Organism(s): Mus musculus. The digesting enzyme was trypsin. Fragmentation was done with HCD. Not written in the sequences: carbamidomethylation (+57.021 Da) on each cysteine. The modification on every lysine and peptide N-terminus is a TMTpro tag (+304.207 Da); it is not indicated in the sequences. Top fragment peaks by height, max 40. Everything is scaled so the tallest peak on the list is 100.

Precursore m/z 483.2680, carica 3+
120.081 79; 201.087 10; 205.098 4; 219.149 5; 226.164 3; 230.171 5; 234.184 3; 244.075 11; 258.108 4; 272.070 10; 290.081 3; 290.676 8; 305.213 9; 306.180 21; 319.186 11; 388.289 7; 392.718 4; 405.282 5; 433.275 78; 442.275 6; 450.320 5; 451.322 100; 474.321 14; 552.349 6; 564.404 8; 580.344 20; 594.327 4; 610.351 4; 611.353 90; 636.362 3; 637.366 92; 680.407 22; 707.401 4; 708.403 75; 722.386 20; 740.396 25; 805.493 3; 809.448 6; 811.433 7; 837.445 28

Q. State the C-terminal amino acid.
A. Lysine, symbol K.

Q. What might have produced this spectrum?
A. QFGAECK
Reliability: 99%
Close rivals: n/a

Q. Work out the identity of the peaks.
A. {"imm F": 120.081, "internal AE": 201.087, "internal FG": 205.098, "y1^2+": 226.164, "internal GAE": 258.108, "internal EC-H2O": 272.070, "internal EC": 290.081, "intact tag": 305.213, "y2^2+": 306.180, "a1": 405.282, "b1": 433.275, "y1": 451.322, "a2": 552.349, "b2": 580.344, "y2-NH3": 594.327, "y2": 611.353, "b3": 637.366, "a4": 680.407, "b4": 708.403, "y3-H2O": 722.386, "y3": 740.396, "a5": 809.448, "y4": 811.433, "b5": 837.445}